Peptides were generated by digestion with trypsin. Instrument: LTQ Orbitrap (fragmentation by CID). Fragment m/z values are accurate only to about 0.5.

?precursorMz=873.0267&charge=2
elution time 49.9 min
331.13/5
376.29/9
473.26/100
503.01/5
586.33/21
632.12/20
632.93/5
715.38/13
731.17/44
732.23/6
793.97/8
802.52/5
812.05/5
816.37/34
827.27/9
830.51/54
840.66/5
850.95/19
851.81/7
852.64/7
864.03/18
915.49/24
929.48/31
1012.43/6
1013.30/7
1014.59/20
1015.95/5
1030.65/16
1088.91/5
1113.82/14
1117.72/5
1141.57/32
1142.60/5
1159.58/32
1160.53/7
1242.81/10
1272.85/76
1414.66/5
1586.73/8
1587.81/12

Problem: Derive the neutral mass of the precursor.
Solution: Mass (neutral) 1744.039 Da, computed as (m/z − 1.00728) × 2.

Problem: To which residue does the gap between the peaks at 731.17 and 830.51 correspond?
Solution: Measured gap 99.34 versus residue mass 99.07: a match to valine (V).

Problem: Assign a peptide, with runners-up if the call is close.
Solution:
1. (tmt)-TTAEVVVTEIPK(tmt) (0.99)

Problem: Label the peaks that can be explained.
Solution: {"331.13": "b1", "376.29": "y1", "473.26": "y2", "503.01": "b3", "586.33": "y3", "632.12": "b4", "632.93": "b4 isotope", "715.38": "y4", "731.17": "b5", "732.23": "b5 isotope", "802.52": "a6", "816.37": "y5", "830.51": "b6", "864.03": "p-H2O++", "915.49": "y6", "929.48": "b7", "1012.43": "b8-H2O", "1014.59": "y7", "1030.65": "b8", "1113.82": "y8", "1141.57": "b9-H2O", "1142.60": "b9-H2O isotope", "1159.58": "b9", "1160.53": "b9 isotope", "1242.81": "y9", "1272.85": "b10", "1414.66": "y11"}

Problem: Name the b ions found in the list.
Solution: b1, b3, b4, b5, b6, b7, b8, b9 and b10.

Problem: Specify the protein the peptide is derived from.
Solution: 60 kDa heat shock protein, mitochondrial (HSPD1, P10809), residues 540 to 551.